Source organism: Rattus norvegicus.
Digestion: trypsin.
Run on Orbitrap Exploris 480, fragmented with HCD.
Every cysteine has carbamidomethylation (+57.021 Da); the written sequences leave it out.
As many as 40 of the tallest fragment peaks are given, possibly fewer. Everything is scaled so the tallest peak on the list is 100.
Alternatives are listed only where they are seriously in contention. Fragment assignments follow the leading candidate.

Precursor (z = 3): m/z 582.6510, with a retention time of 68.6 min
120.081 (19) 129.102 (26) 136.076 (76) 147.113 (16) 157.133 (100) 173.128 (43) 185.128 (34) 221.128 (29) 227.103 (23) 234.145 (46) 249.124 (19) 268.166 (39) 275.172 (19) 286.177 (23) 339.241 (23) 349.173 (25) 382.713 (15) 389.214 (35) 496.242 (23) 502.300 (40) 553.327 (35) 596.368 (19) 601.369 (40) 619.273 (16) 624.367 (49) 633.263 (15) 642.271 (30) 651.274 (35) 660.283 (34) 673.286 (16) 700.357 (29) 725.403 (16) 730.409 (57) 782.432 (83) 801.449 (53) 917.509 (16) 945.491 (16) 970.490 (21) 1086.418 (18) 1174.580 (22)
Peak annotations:
147.113: y1 +K
275.172: y3 +AG
389.214: y4 +N
502.300: y5 +I
601.369: y6 +V
730.409: y7 +E
801.449: y8 +A
553.327: b4
624.367: b5 +A
725.403: b6 +T
782.432: b7 +G
945.491: b8 +Y
129.102: y1-H2O
382.713: b7-H2O²⁺
596.368: a5
136.076: Y immonium
Possible sequences:
  RLPWATGYAEVINAGK 0.99
Modifications: none
Mass error: +2.9 ppm
Share of listed intensity explained: 46%
Bond coverage: 11 of 15
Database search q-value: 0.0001
Organism: Rattus norvegicus
Observed mass: 1744.931 Da
Residues the ladder does not order: R1-W4, A14-G15